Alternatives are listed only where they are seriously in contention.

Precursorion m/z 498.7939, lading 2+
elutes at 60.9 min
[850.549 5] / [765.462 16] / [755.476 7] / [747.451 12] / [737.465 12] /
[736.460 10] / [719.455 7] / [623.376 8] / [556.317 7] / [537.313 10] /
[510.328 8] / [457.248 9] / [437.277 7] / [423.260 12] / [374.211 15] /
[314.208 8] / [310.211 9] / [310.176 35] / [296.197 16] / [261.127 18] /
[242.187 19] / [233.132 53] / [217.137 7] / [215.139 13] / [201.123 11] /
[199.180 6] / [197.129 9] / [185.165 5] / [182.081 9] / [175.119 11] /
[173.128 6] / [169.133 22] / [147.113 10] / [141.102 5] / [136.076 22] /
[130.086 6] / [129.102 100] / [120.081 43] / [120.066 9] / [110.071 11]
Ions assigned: y1 = 182.08, y2 = 310.18, y3 = 423.26, y5 = 623.38, y6 = 736.46, b2 = 261.13, b3 = 374.21, b2-CH4SO = 197.13, b3-CH4SO = 310.21, b4-H2O = 457.25, b5-CH4SO = 510.33, b5-H2O = 556.32, a2 = 233.13, internal-LTV-H2O = 296.20, internal-LTV = 314.21, imm. Y = 136.08
Peptide: M(ox)LLTVIKY 99%
Mods: oxidation on M1
Elemental formula: C47H81N9O12S
Theoretical neutral mass: 995.5725 Da
Precursor error: +0.7 ppm
Intensity explained: 41%
Bonds covered: 5 of 7
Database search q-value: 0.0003

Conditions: Protein digestion was performed with trypsin. Mass spectrometer: Orbitrap Exploris 480. Fragmentation method: HCD.